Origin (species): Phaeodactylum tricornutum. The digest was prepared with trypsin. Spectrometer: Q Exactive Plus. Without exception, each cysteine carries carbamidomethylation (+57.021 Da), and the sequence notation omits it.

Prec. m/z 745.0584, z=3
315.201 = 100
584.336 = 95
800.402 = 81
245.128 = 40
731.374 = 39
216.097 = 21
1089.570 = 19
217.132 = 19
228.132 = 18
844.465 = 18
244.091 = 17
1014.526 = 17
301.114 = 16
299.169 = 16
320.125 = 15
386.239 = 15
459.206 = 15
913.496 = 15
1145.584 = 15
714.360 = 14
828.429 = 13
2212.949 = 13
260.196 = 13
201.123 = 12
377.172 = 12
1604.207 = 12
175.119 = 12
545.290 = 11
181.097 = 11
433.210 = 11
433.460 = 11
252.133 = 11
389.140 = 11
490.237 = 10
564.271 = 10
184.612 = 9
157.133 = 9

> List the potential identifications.
1. N[Deamidated]GFINLAIPFMTLSEPTAPAK (0.95)

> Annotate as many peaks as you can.
ion	m/z
y2-NH3	201.123
int. PF-CO	217.132
int. IN	228.132
int. PF	245.128
int. NLA	299.169
y3	315.201
b3	320.125
y4	386.239
b4	433.210
y6	584.336
b7-NH3	714.360
b7	731.374
y8	800.402
b8	844.465
y9	913.496
y11	1145.584

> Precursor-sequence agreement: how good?
Taking 745.0573 as the calculated m/z, the error equals +1.5 ppm.

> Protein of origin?
E1 ubiquitin-activating enzyme (hUba1, B7G3Z1), residues 916 to 936.